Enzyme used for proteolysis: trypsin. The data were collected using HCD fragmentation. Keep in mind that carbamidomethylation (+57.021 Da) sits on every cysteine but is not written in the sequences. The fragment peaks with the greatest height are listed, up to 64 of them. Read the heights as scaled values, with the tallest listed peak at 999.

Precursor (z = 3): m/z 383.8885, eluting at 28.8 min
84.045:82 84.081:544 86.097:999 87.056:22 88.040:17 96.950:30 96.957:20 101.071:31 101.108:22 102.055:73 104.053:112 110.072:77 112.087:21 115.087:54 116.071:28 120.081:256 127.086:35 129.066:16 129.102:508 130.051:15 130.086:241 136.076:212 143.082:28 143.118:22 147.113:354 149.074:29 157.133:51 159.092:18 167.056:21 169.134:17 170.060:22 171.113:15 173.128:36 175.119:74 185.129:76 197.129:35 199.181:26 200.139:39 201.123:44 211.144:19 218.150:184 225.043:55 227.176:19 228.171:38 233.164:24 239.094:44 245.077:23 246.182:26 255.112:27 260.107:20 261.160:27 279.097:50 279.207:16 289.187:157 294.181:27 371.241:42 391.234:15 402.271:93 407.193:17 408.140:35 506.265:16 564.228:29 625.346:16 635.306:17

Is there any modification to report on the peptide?
None to report.

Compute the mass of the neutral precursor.
In daltons, 1148.644, from (m/z − 1.00728) × 3.

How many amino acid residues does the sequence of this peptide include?
10 residues long.

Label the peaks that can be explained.
y1+ +K = 147.113 | y2+ +A = 218.150 | y3+ +A = 289.187 | y4+ +L = 402.271 | b2+ +VK = 228.171 | b3+ +Y = 391.234 | b4+ +D = 506.265 | b5+ +E = 635.306 | y1-H2O+ = 129.102 | y1-NH3+ = 130.086 | y2-H2O+ = 200.139 | y2-NH3+ = 201.123 | b2-NH3+ = 211.144 | internal AA-CO = 115.087 | internal AA = 143.082 | internal LA-CO = 157.133 | internal LA = 185.129 | internal LL-CO = 199.181 | internal LL = 227.176 | internal DE = 245.077 | internal YD = 279.097 | internal KYD = 407.193 | internal YDE = 408.140 | imm. E-H2O = 84.045 | imm. K-NH3 = 84.081 | imm. L/I = 86.097 | imm. D = 88.040 | imm. K = 101.108 | imm. E = 102.055 | imm. Y = 136.076

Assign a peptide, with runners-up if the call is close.
VKYDELLAAK
Probability: 99%

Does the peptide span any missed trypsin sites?
The chain stayed uncut after K2, which makes 1.

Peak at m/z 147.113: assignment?
m/z: 147.113 | Ion: y1+ | Description: the last residue (K), charge 1+

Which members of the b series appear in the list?
b2, b3, b4 and b5.

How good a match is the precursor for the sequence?
Referenced to the computed m/z of 383.8887, the error is -0.4 ppm.